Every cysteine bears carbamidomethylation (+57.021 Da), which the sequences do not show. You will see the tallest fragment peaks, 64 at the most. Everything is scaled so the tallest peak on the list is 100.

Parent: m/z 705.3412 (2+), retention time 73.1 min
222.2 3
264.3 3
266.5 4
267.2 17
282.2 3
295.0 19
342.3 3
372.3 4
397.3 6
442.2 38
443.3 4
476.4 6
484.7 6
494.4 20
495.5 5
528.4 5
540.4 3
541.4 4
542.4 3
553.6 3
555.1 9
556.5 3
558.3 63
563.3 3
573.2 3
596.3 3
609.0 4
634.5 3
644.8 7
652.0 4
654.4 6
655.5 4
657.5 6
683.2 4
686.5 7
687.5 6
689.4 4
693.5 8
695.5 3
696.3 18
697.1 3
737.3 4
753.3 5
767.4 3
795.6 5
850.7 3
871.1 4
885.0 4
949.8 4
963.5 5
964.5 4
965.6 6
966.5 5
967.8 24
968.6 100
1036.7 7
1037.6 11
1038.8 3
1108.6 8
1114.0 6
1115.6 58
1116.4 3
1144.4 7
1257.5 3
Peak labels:
mz,ion
968.6,y8+
558.3,y9++
1115.6,y9+
442.2,b3+
295.0,b2+
696.3,precursor-H2O++
267.2,a2+
1144.4,b9+
657.5,y5+
654.4,b5+
753.3,b6+
528.4,y4+
443.3,b3+ isotope
1257.5,b10+
1116.4,y9+ isotope
Peptide call: MYFPDVEFDIK(+6.02) (confidence 99%)
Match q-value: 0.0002; Source protein: AHNAK nucleoprotein (Ahnak, E9Q616); Precursor neutral mass: 1408.668 Da; Order not fixed by the main ion series: M1-Y2, P4-D5, F8-D9

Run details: Organism: Mus musculus. Recorded for this sample: strain: TtT/GF; material: cultured cells; silac mix: vehicle (light) and TGFβ (heavy); fraction: fraction 2. The protease here was trypsin. Run on LTQ Orbitrap. Fragment masses are of low resolution, good to about 0.5 m/z.